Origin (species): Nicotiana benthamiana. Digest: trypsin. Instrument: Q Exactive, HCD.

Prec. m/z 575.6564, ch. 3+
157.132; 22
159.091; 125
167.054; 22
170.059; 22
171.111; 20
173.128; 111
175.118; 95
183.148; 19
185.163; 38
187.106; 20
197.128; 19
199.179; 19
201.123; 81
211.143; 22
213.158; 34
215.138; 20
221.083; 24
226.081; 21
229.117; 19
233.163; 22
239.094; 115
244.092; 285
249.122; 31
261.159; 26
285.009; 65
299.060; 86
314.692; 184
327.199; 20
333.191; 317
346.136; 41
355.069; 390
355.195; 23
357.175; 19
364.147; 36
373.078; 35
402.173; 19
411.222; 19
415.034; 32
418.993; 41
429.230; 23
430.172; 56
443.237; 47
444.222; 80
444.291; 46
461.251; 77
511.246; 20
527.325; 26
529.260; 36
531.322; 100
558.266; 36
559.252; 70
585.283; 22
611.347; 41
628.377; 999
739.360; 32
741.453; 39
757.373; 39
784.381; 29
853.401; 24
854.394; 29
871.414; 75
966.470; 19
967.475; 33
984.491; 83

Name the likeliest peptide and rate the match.
SIAQEVENLIPSGLVR
Confidence in the match: secure

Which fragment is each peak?
175.118 -> y1 +R, 444.291 -> y4 +GLV, 531.322 -> y5 +S, 628.377 -> y6 +P, 314.692 -> y6++, 741.453 -> y7 +I, 201.123 -> b2 +SI, 529.260 -> b5 +AQE, 757.373 -> b7 +VE, 871.414 -> b8 +N, 984.491 -> b9 +L, 611.347 -> y6-NH3, 511.246 -> b5-H2O, 739.360 -> b7-H2O, 853.401 -> b8-H2O, 854.394 -> b8-NH3, 967.475 -> b9-NH3, 173.128 -> a2, 171.111 -> internal-GL, 183.148 -> internal-IP-CO, 185.163 -> internal-LV-CO, 211.143 -> internal-IP, 213.158 -> internal-LV, 226.081 -> internal-EN-H2O, 229.117 -> internal-EV, 244.092 -> internal-EN, 355.195 -> internal-IPSG, 357.175 -> internal-QEV

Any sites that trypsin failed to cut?
None present.

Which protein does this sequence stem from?
Glycine cleavage system P protein (LOC104243601, A0A1U7YE93, Nicotiana sylvestris), residues 527 to 542 (shared; other genes: 2).

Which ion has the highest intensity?
Peak m/z 628.377 -> y6: the last 6 residues (PSGLVR), charge 1+.